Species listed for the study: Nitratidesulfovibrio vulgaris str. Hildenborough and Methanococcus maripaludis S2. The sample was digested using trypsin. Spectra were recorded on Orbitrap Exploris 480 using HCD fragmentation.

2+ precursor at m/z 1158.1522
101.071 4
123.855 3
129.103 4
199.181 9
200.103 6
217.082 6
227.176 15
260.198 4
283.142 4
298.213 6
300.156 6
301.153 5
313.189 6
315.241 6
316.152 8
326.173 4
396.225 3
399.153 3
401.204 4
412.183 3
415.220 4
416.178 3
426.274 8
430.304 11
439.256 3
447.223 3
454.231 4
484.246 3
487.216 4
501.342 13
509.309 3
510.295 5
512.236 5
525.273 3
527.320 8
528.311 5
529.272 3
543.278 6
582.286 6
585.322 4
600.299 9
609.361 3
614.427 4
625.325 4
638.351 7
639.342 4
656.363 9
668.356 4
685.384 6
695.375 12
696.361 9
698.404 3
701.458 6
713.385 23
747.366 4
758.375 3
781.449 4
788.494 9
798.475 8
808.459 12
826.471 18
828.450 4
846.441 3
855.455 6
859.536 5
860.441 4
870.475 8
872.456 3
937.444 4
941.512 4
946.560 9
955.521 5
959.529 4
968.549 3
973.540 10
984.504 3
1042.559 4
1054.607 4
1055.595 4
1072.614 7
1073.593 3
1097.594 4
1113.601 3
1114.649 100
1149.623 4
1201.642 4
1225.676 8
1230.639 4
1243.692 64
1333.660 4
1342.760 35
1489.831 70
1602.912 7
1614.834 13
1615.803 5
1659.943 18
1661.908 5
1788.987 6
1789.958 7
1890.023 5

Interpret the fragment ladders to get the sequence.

The precursor has m/z 1158.1522 and charge 2+, which gives a neutral mass of 2314.290 Da.

Take water plus a proton (19.018) as the start and read the y series from the C-terminus:
y2 260.198: +241.180 = tentatively K + L/I, order unknown
y4 430.304: +170.106 = tentatively A + V, or G + L/I, order unknown
y5 501.342: +71.038 = A
y6 614.427: +113.085 = L/I
y7 701.458: +87.031 = S
y8 788.494: +87.036 = S
y9 859.536: +71.042 = A
y10 946.560: +87.024 = S
y12 1114.649: +168.089 = tentatively A + P, order unknown
y13 1243.692: +129.043 = E
y14 1342.760: +99.068 = V
y15 1489.831: +147.071 = F
y16 1602.912: +113.081 = L/I
y17 1659.943: +57.031 = G
y18 1788.987: +129.044 = E
y19 1890.023: +101.036 = T
What remains between the final y ion and the whole peptide (MH+)? 425.27 = an unread stretch

Here is the b series, read from the N-terminus and starting from a proton (1.007):
b2 227.176: +226.169 = a gap consistent with L/I + L/I
b3 298.213: +71.037 = A
b4 426.274: +128.061 = Q
b5 527.320: +101.046 = T
b6 656.363: +129.043 = E
b7 713.385: +57.022 = G
b8 826.471: +113.086 = L/I
b9 973.540: +147.069 = F
b10 1072.614: +99.074 = V
b11 1201.642: +129.028 = E
b? 1614.834: +413.192 = an unread stretch

These steps get as far as {226.169}AQTEGLFVE{168.089}SASSLA{170.106}{241.180}, leaving the gaps open. Any L could be I.

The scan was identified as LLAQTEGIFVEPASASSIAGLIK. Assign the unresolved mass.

Gap 226.169 -> LL (226.168)
Gap 168.089 -> PA (168.090)
Gap 170.106 -> GL (170.106)
Gap 241.180 -> IK (241.179)
Calculated mass 2314.278 Da; observed 2314.290 Da.

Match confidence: 99%
Labelled peaks: 101.071: Imm-Q | 129.103: y1-H2O | 199.181: a2 | 200.103: AQ internal | 227.176: b2 | 260.198: y2 | 283.142: AQT-H2O internal | 298.213: b3 | 300.156: EGI internal | 301.153: AQT internal | 313.189: LAQ internal | 326.173: VEP internal | 401.204: TEGI internal | 416.178: QTEG internal | 426.274: b4 | 430.304: y4 | 447.223: EGIF internal | 501.342: y5 | 509.309: y11++ | 510.295: b5-NH3 | 527.320: b5 | 614.427: y6 | 638.351: b6-H2O | 639.342: b6-NH3 | 656.363: b6 | 695.375: b7-H2O | 696.361: b7-NH3 | 701.458: y7 | 713.385: b7 | 788.494: y8 | 798.475: a8 | 808.459: b8-H2O | 826.471: b8 | 859.536: y9 | 946.560: y10 | 955.521: b9-H2O | 973.540: b9 | 1054.607: b10-H2O | 1072.614: b10 | 1114.649: y12 | 1201.642: b11 | 1225.676: y13-H2O | 1243.692: y13 | 1342.760: y14 | 1489.831: y15 | 1602.912: y16 | 1614.834: b16 | 1659.943: y17 | 1788.987: y18 | 1890.023: y19